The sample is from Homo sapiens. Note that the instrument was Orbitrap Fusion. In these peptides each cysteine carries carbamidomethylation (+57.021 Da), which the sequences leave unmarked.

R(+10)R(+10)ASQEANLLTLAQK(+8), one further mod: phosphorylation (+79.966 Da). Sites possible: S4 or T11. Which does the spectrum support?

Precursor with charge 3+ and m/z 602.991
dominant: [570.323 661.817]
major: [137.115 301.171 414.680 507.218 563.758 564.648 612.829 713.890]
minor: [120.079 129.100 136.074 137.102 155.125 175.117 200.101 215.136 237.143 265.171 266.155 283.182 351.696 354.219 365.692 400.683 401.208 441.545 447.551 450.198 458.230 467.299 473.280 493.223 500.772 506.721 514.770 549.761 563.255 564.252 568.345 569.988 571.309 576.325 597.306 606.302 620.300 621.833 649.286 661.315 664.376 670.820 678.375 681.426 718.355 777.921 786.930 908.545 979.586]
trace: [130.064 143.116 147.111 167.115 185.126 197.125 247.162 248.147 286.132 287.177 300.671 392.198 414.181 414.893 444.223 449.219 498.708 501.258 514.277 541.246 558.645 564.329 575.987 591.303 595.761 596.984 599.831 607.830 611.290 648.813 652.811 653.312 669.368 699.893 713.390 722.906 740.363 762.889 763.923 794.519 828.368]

Site assignment: S4 (R(+10)R(+10)AS(ph)QEANLLTLAQK(+8)). Localization to S4 is in line with b6++ at 414.680, b8++ at 507.218 and b9++ at 563.758; localization to T11 is not.

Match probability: 99%
Assignments:
| m/z | ion |
|---|---|
| 137.115 | y1-H2O |
| 155.125 | y1 |
| 167.115 | b2++ |
| 185.126 | int LA |
| 197.125 | int LT-H2O |
| 200.101 | int AQ |
| 215.136 | int LT |
| 237.143 | b4-H3PO4++ |
| 265.171 | y2-H2O |
| 266.155 | y2-NH3 |
| 283.182 | y2 |
| 286.132 | b4++ |
| 301.171 | b5-H3PO4++ |
| 354.219 | y3 |
| 365.692 | b6-H3PO4++ |
| 401.208 | b7-H3PO4++ |
| 414.680 | b6++ |
| 450.198 | b7++ |
| 458.230 | b8-H3PO4++ |
| 467.299 | y4 |
| 473.280 | b4-H3PO4 |
| 498.708 | b8-NH3++ |
| 507.218 | b8++ |
| 514.770 | b9-H3PO4++ |
| 563.758 | b9++ |
| 564.252 | b9++ isotope |
| 568.345 | y5 |
| 570.323 | prec-H3PO4+++ |
| 571.309 | b10-H3PO4++ |
| 596.984 | prec-H2O+++ |
| 597.306 | prec-NH3+++ |
| 611.290 | b10-H2O++ |
| 620.300 | b10++ |
| 621.833 | b11-H3PO4++ |
| 661.817 | b11-H2O++ |
| 670.820 | b11++ |
| 678.375 | b12-H3PO4++ |
| 681.426 | y6 |
| 713.890 | b13-H3PO4++ |
| 718.355 | b12-H2O++ |
| 762.889 | b13++ |
| 777.921 | b14-H3PO4++ |
| 794.519 | y7 |
| 828.368 | b6 |
| 908.545 | y8 |
| 979.586 | y9 |